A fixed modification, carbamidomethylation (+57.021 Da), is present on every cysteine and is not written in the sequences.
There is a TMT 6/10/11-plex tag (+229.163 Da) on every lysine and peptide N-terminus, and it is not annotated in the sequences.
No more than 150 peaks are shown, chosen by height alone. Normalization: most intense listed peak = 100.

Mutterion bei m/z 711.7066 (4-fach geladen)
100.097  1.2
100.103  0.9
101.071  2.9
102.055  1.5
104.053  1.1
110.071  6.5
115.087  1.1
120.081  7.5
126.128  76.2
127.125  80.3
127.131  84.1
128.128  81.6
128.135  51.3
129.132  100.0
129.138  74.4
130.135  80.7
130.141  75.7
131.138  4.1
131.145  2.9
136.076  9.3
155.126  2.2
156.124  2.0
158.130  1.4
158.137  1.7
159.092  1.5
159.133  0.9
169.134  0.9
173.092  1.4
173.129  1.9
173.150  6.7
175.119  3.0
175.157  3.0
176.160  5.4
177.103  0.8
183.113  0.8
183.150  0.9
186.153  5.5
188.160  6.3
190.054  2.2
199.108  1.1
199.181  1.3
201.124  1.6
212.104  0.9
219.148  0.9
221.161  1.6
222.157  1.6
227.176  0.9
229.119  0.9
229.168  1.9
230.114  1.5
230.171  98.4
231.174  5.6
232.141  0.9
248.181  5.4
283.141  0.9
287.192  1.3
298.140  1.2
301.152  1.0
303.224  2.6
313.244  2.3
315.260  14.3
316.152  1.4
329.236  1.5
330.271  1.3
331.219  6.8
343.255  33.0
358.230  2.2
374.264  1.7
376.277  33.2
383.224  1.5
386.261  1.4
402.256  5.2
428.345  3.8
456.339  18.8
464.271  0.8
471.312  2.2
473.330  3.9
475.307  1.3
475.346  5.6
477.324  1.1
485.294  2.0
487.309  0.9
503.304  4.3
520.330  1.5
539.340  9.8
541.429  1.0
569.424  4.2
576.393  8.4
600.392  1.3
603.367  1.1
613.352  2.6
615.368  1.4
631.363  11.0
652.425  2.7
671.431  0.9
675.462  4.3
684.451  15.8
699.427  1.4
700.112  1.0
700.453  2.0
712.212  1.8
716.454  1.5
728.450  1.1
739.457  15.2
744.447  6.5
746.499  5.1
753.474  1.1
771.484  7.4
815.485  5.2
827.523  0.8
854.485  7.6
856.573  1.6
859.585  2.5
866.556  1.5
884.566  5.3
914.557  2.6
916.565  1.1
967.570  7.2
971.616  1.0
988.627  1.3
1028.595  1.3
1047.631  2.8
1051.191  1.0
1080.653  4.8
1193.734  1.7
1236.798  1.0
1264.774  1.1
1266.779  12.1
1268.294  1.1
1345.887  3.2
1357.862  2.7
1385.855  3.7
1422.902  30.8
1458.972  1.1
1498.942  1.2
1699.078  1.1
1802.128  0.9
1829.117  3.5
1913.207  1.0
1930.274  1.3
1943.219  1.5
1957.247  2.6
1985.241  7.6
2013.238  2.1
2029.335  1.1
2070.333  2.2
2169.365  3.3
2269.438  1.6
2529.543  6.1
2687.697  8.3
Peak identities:
- imm Q, 101.071
- imm E, 102.055
- reporter ion, 126.128
- reporter ion, 127.125
- reporter ion, 127.131
- reporter ion, 128.128
- reporter ion, 128.135
- reporter ion, 129.132
- reporter ion, 129.138
- reporter ion, 130.135
- reporter ion, 130.141
- reporter ion, 131.138
- reporter ion, 131.145
- intact tag, 230.171
- intact tag isotope, 231.174
- internal-ATQ-H2O, 283.141
- internal-ATQ, 301.152
- a1, 303.224
- b1, 331.219
- a2, 374.264
- y1, 376.277
- b2, 402.256
- a3, 475.307
- y2, 475.346
- b3-H2O, 485.294
- b3, 503.304
- y3, 576.393
- internal-IKE, 600.392
- a4, 603.367
- b4-H2O, 613.352
- b4, 631.363
- internal-KEIA, 671.431
- y4, 675.462
- b13+++, 700.112
- a5, 716.454
- b5, 744.447
- y5, 746.499
- b6, 815.485
- y6, 859.585
- b7, 914.557
- y7, 988.627
- b8, 1028.595
- y8, 1345.887
- a9, 1357.862
- b9, 1385.855
- y9, 1458.972
- b10, 1498.942
- y11, 1930.274
- a12, 1957.247
- b12, 1985.241
- y12, 2029.335
- b14, 2169.365
Best match: TATQLAVNKIKEIAVTVK
Certainty: 0.99
Competing matches: none in contention
Modifications: only the fixed ones | Elemental formula: C118[13C]16H235N27[15N]4O34 | Cleavages seen: 17 of 17 | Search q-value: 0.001 | Source protein: T-complex protein 1 subunit eta (CCT7, Q99832) | Position in protein: 127-144 | Order taken from the database: none

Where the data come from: The sample is from Homo sapiens. Recorded for this sample: strain: iPSC line with NKX2-1 GFP and SFTPC tdTomato reporters; material: iPSC-derived alveolar epithelial type 2 cells; genotype: doxycycline-inducible KRAS G12D in AAVS1; extract: whole proteome; tmt mix: doxycycline vs vehicle. Proteolysis: trypsin. MS/MS acquired on Q Exactive HF-X. Fragment peaks have been charge-reduced to 1+ wherever their charge could be determined.